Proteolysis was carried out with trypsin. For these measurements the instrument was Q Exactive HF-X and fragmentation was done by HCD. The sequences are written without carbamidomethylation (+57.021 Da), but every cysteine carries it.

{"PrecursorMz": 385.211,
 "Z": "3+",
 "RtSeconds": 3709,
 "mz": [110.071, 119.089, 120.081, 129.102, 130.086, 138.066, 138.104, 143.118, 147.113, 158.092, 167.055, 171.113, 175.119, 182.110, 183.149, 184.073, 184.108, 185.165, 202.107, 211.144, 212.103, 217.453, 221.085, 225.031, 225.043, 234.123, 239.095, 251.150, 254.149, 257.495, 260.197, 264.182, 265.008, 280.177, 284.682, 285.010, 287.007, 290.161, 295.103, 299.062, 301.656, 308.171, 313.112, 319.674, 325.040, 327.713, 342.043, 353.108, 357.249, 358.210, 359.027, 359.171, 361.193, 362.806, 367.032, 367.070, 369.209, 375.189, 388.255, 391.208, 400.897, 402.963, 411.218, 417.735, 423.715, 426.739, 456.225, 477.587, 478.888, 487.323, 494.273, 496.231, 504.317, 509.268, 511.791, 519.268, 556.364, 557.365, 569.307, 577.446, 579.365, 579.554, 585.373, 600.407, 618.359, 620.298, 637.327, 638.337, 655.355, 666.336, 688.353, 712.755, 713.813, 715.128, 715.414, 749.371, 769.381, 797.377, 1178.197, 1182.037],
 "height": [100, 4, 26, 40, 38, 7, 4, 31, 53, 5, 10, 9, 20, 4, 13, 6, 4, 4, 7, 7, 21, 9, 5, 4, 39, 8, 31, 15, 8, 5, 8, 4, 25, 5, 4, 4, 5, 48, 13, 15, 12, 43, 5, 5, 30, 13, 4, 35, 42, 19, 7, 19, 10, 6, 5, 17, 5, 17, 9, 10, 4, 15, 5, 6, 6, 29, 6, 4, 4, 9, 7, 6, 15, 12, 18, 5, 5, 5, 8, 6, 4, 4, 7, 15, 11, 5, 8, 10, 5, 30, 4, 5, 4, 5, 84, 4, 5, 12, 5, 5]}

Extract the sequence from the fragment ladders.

The precursor appears at m/z 385.211 with charge 3+; its neutral mass is 1152.611 Da.

y series (read from the C-terminus; start 19.018, water plus a proton):
y1 147.113: +128.095 = K
y2 260.197: +113.084 = L/I
y3 357.249: +97.052 = P
y4 504.317: +147.068 = F
y5 618.359: +114.042 = N
y6 715.414: +97.055 = P
Subtract the last y ion from the whole peptide (MH+): 438.20 = an unread stretch

Reading, N- to C-terminus: [438.20]PNFPLK (unresolved stretches are given as masses). I and L are not distinguished.

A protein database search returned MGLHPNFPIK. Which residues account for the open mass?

438.20 = MGLH (calculated 438.205)
Peptide mass: 1152.611 Da (calculated).

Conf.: 0.99
What each peak is: y(1) (147.113) | y(2) (260.197) | y(3) (357.249) | y(4) (504.317) | y(5) (618.359) | y(6) (715.414) | y(6)++ (358.210) | y(7)++ (426.739) | y(9)++ (511.791) | b(7) (797.377) | y(1)-H2O (129.102) | y(1)-NH3 (130.086) | a(7) (769.381) | GLH internal (308.171) | PNF internal (359.171) | PNFP internal (456.225) | HPNF internal (496.231) | PNFPI internal (569.307) | imm H (110.071) | imm F (120.081)